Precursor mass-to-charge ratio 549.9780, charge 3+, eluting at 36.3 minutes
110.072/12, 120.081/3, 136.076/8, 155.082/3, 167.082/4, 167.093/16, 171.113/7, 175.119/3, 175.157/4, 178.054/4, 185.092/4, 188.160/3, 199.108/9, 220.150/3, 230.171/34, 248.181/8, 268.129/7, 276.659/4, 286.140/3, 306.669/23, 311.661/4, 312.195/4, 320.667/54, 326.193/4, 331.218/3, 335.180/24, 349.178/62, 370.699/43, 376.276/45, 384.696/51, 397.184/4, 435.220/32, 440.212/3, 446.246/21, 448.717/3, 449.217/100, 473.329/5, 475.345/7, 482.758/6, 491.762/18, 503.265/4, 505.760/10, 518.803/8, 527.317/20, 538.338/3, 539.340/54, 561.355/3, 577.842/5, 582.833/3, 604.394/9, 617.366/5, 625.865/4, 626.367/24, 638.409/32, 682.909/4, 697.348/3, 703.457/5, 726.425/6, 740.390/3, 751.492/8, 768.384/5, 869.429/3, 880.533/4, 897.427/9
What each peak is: 376.276 y1, 539.340 y2, 638.409 y3, 751.492 y4, 880.533 y5, 331.218 b1, 446.246 b2, 320.667 b3^2, 697.348 b4, 349.178 b4^2, 768.384 b5, 384.696 b5^2, 897.427 b6, 449.217 b6^2, 505.760 b7^2, 311.661 b3-H2O^2, 440.212 b6-H2O^2, 740.390 a5, 869.429 a6, 110.072 immonium H, 136.076 immonium Y, 230.171 intact tag
Best match: [TMT6plex]-TDH[Carbamidomethyl]GAEIVYK[TMT6plex] - 40%; alternatively another sequence or form - 60%
Precursor neutral mass: 1646.912 Da

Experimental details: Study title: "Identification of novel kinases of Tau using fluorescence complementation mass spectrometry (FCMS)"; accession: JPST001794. The specimen is from Homo sapiens. Conditions of this sample: treatment: in vitro phosphorylation by ZAP70. Enzymatic digestion was performed using trypsin.